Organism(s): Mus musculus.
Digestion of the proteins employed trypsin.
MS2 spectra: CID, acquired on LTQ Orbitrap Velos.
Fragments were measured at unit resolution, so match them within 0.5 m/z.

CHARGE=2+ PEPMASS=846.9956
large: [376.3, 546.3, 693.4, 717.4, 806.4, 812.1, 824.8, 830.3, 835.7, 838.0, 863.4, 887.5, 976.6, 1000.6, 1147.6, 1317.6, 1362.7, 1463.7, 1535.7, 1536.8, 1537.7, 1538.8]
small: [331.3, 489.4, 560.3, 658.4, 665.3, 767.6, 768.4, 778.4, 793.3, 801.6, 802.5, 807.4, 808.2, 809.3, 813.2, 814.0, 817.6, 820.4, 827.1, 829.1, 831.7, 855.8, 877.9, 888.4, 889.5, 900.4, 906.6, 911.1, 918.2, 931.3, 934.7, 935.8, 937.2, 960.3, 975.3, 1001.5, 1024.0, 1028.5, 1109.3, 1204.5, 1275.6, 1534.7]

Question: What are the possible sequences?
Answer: [TMT6plex]-TSQFLGIC[Nethylmaleimide]IK[TMT6plex] (high, 99%)

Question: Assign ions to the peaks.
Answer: 331.3 (b1), 376.3 (y1), 489.4 (y2), 546.3 (b3), 665.3 (a4), 693.4 (b4), 717.4 (y3), 778.4 (a5), 806.4 (b5), 807.4 (b5 isotope), 838.0 (precursor-18(2+)), 863.4 (b6), 887.5 (y5), 888.4 (y5 isotope), 976.6 (b7), 1000.6 (y6), 1001.5 (y6 isotope), 1147.6 (y7), 1204.5 (b8), 1275.6 (y8), 1317.6 (b9), 1362.7 (y9)